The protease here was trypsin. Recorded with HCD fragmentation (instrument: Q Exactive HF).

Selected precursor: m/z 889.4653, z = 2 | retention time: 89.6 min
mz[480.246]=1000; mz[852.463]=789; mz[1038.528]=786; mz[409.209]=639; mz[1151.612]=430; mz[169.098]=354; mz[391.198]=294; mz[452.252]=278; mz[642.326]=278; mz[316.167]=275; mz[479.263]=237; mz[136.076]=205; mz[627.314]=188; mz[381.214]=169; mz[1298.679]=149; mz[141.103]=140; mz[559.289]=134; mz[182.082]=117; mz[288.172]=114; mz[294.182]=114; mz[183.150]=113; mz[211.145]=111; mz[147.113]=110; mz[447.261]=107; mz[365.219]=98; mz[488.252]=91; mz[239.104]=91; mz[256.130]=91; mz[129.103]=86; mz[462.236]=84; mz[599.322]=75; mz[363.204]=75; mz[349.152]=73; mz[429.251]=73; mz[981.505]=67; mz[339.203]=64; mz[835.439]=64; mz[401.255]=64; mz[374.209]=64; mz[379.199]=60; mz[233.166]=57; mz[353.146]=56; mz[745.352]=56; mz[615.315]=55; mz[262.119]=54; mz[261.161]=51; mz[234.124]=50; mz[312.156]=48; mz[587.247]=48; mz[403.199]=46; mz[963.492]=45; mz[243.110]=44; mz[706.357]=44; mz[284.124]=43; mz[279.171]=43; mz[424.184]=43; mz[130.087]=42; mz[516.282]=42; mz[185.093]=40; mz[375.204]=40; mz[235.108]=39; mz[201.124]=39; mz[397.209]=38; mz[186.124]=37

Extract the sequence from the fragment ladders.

Charge 2+ and m/z 889.4653 put the neutral mass of the precursor at 1776.916 Da.

Here is the y series, read from the C-terminus and starting from water plus a proton (19.018):
y1 147.113: +128.095 = K
y2 294.182: +147.069 = F
y3 365.219: +71.037 = A
y4 479.263: +114.044 = N
y5 642.326: +163.063 = Y
y7 852.463: +210.137 = maybe L/I + P; order not shown
y8 981.505: +129.042 = E
y9 1038.528: +57.023 = G
y10 1151.612: +113.084 = L/I
y11 1298.679: +147.067 = F
From: last y ion; to: whole peptide (MH+); difference: 479.24 = unidentified residues

In the b series, reading runs from the N-terminus and begins at a proton (1.007):
b(n) 312.156: +311.149 = unidentified residues
b(n) 409.209: +97.053 = P
b(n) 480.246: +71.037 = A
b(n) 627.314: +147.068 = F

These singly charged ions give only part of the sequence: [311.149]PAFLGE[210.137]YNAFK. Read L as L or I.

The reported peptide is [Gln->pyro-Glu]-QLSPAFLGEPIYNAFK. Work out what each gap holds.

The gap of 311.149 is [Gln->pyro-Glu]-QLS, calculated 311.148.
The gap of 210.137 is PI, calculated 210.137.
The peptide's calculated mass is 1776.909 Da.

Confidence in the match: almost certain
Matched peaks:
129.103: y1-H2O
130.087: y1-NH3
136.076: Imm-Y
141.103: int(PA-CO)
147.113: y1
169.098: int(PA)
183.150: int(PI-CO)
185.093: int(SP)
201.124: int(LS)
211.145: int(PI)
233.166: int(FL-CO)
256.130: int(SPA)
261.161: int(FL)
284.124: int(GEP)
294.182: y2
312.156: b3
316.167: int(PAF)
349.152: int(YNA)
365.219: y3
374.209: int(PIY)
381.214: a4
391.198: b4-H2O
397.209: int(LGEP)
403.199: int(SPAF)
409.209: b4
429.251: int(PAFL)
452.252: a5
462.236: b5-H2O
479.263: y4
480.246: b5
488.252: int(PIYN)
559.289: int(PIYNA)
599.322: a6
615.315: int(PAFLGE)
627.314: b6
642.326: y5
706.357: int(PIYNAF)
835.439: y7-NH3
852.463: y7
963.492: y8-H2O
981.505: y8
1038.528: y9
1151.612: y10
1298.679: y11